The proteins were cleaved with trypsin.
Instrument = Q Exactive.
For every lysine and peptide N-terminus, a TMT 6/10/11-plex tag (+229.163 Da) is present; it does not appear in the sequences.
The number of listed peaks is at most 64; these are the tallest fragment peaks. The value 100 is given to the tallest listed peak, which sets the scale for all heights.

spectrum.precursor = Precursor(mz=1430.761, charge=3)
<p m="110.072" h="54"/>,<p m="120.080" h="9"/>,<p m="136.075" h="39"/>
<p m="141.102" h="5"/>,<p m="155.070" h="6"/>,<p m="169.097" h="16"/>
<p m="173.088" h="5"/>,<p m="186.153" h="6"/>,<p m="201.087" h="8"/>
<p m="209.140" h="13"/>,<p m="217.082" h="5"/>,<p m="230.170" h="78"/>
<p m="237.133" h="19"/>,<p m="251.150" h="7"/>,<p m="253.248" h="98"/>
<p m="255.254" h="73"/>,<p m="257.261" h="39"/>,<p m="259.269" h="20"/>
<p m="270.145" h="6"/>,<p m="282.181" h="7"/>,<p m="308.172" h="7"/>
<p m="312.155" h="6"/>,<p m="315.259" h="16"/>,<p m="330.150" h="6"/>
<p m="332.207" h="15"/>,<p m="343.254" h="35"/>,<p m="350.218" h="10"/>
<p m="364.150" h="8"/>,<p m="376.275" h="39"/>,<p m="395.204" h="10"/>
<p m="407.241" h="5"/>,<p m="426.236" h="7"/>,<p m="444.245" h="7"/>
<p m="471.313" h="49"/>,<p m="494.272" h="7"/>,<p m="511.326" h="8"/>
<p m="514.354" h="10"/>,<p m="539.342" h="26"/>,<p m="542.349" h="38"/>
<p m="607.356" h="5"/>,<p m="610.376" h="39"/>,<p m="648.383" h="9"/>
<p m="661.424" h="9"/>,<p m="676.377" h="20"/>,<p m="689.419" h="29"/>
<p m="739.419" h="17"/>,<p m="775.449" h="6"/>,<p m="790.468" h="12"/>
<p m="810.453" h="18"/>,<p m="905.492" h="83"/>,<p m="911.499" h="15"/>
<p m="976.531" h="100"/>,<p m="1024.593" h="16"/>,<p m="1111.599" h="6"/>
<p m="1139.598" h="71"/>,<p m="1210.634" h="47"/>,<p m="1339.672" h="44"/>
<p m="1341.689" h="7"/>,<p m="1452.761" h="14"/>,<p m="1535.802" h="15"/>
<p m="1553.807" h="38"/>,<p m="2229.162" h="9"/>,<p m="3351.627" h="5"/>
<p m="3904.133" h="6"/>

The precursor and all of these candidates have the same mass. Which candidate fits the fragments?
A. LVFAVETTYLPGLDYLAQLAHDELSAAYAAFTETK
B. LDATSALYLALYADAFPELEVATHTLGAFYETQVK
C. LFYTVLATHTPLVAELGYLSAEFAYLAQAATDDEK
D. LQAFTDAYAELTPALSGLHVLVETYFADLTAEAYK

LQAFTDAYAELTPALSGLHVLVETYFADLTAEAYK, choice D.

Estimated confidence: 98%
Assigned peaks:
m/z 110.072: imm(H)
m/z 120.080: imm(F)
m/z 136.075: imm(Y)
m/z 141.102: internal-PA-CO
m/z 169.097: internal-PA
m/z 201.087: internal-AE
m/z 209.140: internal-HV-CO
m/z 217.082: internal-TD
m/z 230.170: intact tag
m/z 237.133: internal-HV
m/z 251.150: internal-LH
m/z 270.145: internal-TPA
m/z 282.181: internal-PAL
m/z 308.172: internal-GLH
m/z 315.259: a1
m/z 343.254: b1
m/z 350.218: internal-LHV
m/z 364.150: internal-FTD
m/z 376.275: y1
m/z 395.204: internal-SGLH
m/z 407.241: internal-GLHV
m/z 426.236: internal-PALSG
m/z 471.313: b2
m/z 514.354: a3
m/z 539.342: y2
m/z 542.349: b3
m/z 610.376: y3
m/z 661.424: a4
m/z 689.419: b4
m/z 739.419: y4
m/z 790.468: b5
m/z 810.453: y5
m/z 905.492: b6
m/z 911.499: y6
m/z 976.531: b7
m/z 1024.593: y7
m/z 1111.599: a8
m/z 1139.598: b8
m/z 1210.634: b9
m/z 1339.672: b10
m/z 1452.761: b11
m/z 1535.802: b12-H2O
m/z 1553.807: b12
m/z 2229.162: b19